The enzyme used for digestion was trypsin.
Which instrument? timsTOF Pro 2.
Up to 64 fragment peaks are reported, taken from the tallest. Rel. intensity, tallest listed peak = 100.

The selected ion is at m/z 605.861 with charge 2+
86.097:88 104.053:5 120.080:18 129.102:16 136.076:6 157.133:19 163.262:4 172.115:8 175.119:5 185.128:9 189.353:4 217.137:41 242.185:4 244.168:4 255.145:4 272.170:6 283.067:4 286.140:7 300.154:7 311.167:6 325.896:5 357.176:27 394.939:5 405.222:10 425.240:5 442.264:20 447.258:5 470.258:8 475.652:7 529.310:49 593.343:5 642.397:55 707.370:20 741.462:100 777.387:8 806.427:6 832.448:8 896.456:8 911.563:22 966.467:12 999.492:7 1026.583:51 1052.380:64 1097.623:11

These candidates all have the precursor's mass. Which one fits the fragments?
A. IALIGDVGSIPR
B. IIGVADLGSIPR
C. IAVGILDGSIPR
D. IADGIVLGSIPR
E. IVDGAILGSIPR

(D)
Tally of matched b and y ions: 6 for A, 5 for B, 6 for C, 12 for D and 6 for E.

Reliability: confident, 99%
Peak assignments:
* 86.097 = immonium L/I
* 157.133 = a2
* 175.119 = y1
* 185.128 = b2
* 255.145 = y2-NH3
* 272.170 = y2
* 286.140 = internal DGI
* 300.154 = b3
* 357.176 = b4
* 442.264 = a5
* 470.258 = b5
* 529.310 = y5
* 642.397 = y6
* 741.462 = y7
* 911.563 = y9
* 1026.583 = y10
* 1097.623 = y11